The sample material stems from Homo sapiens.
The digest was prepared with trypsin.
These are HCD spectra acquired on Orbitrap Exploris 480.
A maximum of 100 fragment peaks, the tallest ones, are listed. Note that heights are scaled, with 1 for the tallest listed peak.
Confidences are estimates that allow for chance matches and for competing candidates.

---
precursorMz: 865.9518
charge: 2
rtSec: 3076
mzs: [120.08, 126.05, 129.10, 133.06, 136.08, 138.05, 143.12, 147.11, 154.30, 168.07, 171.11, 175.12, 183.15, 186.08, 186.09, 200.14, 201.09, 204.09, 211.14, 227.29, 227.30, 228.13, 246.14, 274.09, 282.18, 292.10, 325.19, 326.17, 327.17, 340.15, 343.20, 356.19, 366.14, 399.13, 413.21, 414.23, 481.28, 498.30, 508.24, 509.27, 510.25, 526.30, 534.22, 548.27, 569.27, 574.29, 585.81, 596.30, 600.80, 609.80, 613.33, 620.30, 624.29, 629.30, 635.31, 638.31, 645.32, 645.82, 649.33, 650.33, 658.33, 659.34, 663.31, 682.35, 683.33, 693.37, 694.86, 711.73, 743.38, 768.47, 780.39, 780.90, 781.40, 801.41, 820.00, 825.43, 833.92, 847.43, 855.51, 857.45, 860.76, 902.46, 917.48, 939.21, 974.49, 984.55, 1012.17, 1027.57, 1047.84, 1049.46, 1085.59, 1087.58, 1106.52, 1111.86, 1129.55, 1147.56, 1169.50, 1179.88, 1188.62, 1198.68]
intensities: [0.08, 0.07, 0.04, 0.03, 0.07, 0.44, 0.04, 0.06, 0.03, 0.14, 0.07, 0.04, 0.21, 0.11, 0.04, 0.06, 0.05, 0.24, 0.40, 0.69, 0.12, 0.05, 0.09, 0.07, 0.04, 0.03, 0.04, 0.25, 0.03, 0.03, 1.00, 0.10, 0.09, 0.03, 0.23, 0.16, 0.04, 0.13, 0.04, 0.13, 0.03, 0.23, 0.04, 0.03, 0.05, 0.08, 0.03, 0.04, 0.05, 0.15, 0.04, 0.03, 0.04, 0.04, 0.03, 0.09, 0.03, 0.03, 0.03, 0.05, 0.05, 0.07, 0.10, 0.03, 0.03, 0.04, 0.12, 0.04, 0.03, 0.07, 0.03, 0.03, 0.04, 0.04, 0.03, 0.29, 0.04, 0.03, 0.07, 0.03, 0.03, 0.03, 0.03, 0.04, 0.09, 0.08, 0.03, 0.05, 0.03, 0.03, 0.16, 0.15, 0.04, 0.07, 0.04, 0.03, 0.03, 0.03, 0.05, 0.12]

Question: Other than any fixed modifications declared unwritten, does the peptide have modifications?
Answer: No modification to report.

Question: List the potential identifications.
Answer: VAPEEHPTLLTEAPLN 99%

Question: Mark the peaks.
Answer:
mz,ion
133.06,y1
143.12,a2
171.11,b2
228.13,y2-H2O
246.14,y2
282.18,APL internal
325.19,y3-H2O
326.17,y3-NH3
343.20,y3
414.23,y4
508.24,b5-H2O
585.81,b11-H2O^2+
635.31,a6
650.33,b12-H2O^2+
659.34,b12^2+
663.31,b6
694.86,b13^2+
743.38,b14^2+
780.90,y14^2+
781.40,y14^2+ M+1
974.49,b9
1087.58,b10
1188.62,b11

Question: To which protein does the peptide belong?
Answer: Actin, alpha skeletal muscle (ACTA1, P68133), residues 98 to 113 (shared; other genes: 3).